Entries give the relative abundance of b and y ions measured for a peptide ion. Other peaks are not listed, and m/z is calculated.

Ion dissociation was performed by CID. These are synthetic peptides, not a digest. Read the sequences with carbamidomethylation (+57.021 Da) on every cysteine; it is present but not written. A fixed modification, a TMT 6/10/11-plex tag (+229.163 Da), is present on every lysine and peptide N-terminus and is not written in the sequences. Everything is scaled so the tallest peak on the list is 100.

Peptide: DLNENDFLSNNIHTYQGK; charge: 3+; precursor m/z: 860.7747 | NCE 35
{345.20, 9} b1
{376.28, 12} y1
{433.30, 31} y2
{458.28, 7} b2
{481.77, 19} y6++
{538.31, 3} y7++
{561.36, 31} y3
{572.32, 8} b3
{652.35, 4} y9++
{695.87, 12} y10++
{701.37, 12} b4
{724.42, 65} y4
{752.41, 6} y11++
{815.41, 8} b5
{825.47, 100} y5
{878.43, 13} b13++
{883.46, 4} y13++
{928.95, 44} b14++
{930.44, 65} b6
{940.48, 6} y14++
{962.53, 71} y6
{1005.00, 3} y15++
{1010.48, 14} b15++
{1062.02, 3} y16++
{1074.51, 26} b16++
{1075.61, 12} y7
{1077.51, 31} b7
{1103.02, 3} b17++
{1118.56, 8} y17++
{1189.65, 4} y8
{1190.59, 35} b8
{1277.62, 7} b9
{1303.70, 3} y9
{1390.73, 4} y10
{1391.66, 11} b10
{1503.81, 1} y11
{1505.71, 9} b11
{1618.79, 20} b12

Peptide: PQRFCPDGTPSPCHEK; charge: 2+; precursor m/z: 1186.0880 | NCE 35
{376.28, 13} y1
{642.38, 4} y3
{802.41, 2} y4
{899.46, 2} y5
{918.48, 3} b5
{998.45, 4} b15++
{1015.53, 77} b6
{1130.56, 100} b7
{1241.61, 91} y9
{1356.64, 66} y10
{1453.69, 3} y11
{1472.72, 13} b11
{1569.77, 1} b12
{1866.86, 2} b14
{1995.90, 6} b15

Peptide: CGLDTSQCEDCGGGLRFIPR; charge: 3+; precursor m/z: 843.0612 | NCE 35
{272.17, 5} y2
{344.72, 2} y5++
{385.26, 3} y3
{390.20, 4} b1
{429.77, 3} y7++
{447.22, 4} b2
{458.28, 1} y8++
{486.79, 3} y9++
{532.32, 8} y4
{560.31, 8} b3
{566.81, 100} y10++
{624.32, 13} y11++
{675.33, 40} b4
{688.43, 2} y5
{768.86, 8} y13++
{776.38, 18} b5
{801.51, 4} y6
{858.53, 2} y7
{863.41, 5} b6
{876.40, 4} y15++
{915.55, 2} y8
{926.93, 65} y16++
{972.57, 2} y9
{984.44, 6} y17++
{991.47, 7} b7
{998.43, 8} b16++
{1040.98, 3} y18++
{1069.49, 13} y19++
{1071.96, 14} b17++
{1128.51, 15} b18++
{1132.60, 8} y10
{1151.50, 3} b8
{1177.03, 15} b19++
{1247.63, 1} y11
{1280.54, 4} b9
{1395.57, 24} b10

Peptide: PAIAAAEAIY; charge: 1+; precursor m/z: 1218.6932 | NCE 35
{398.26, 7} b2
{511.34, 15} b3
{582.38, 23} b4
{653.42, 27} b5
{724.46, 29} b6
{853.50, 62} b7
{924.54, 100} b8
{1037.62, 84} b9